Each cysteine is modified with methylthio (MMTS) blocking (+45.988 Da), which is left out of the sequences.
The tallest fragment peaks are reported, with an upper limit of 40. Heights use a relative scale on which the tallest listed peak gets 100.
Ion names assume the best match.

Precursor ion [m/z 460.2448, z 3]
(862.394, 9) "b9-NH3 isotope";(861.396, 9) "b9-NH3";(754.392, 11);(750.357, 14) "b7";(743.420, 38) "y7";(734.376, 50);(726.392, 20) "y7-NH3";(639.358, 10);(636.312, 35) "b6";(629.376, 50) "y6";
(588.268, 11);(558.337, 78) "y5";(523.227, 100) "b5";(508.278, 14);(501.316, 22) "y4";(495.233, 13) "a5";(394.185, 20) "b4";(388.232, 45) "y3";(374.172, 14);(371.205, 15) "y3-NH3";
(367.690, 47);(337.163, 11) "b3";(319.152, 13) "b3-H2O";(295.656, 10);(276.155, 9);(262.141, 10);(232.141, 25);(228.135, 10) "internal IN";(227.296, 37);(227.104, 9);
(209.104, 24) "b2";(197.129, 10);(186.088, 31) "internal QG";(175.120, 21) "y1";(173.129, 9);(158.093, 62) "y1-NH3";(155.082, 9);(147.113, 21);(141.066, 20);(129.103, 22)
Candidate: HAQGEINAGINVR, 99%
Modified residues: none
Molecular formula: C57H95N21O19
Calculated monoisotopic mass: 1377.7113 Da
Bonds covered: 10 of 12
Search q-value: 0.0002
Residues the ladder does not order: H1-A2, N11-V12

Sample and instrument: The material is from Arabidopsis thaliana. Sample conditions: strain: Col-0; material: seedlings, 7-day-old; extract: streptavidin pull-down of biotinylated proteins, on-bead trypsin digest. Proteolysis: trypsin. The measurements used Orbitrap Exploris 480 as the mass spectrometer and HCD for fragmentation.